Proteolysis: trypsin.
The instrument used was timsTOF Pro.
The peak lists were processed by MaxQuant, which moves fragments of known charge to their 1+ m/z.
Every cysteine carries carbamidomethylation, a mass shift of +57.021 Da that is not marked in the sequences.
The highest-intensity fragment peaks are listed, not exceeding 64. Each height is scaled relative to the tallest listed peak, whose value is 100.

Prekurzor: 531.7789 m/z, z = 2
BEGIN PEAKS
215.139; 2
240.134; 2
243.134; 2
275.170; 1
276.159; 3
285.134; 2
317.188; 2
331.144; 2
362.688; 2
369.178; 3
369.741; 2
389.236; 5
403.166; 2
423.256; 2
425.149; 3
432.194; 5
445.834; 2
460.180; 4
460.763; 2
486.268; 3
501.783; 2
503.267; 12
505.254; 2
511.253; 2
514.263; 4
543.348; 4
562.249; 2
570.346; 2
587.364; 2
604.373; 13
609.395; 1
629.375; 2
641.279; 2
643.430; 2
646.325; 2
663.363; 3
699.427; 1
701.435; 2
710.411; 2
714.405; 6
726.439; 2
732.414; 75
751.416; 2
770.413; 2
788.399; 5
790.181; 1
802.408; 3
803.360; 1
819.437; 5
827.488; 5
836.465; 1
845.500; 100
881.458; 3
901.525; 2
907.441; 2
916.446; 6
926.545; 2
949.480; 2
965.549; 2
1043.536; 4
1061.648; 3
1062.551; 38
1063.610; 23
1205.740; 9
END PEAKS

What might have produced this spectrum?
GCLEK(+86.04)IEK
Assignment confidence: 90%

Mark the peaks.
{"int(LE-28)": 215.139, "int(LE)": 243.134, "y2": 276.159, "b3": 331.144, "y3": 389.236, "int(CLE)": 403.166, "y6^2": 423.256, "a4": 432.194, "b4": 460.180, "y7^2": 503.267, "int(LEK(+86.04)I)": 570.346, "y5-18": 714.405, "y5": 732.414, "y6-18": 827.488, "y6": 845.500, "b7": 916.446, "precursor": 1062.551}

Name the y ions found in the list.
y2, y3, y5, y6 and y7.

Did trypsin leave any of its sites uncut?
None present.

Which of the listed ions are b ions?
b3, b4 and b7.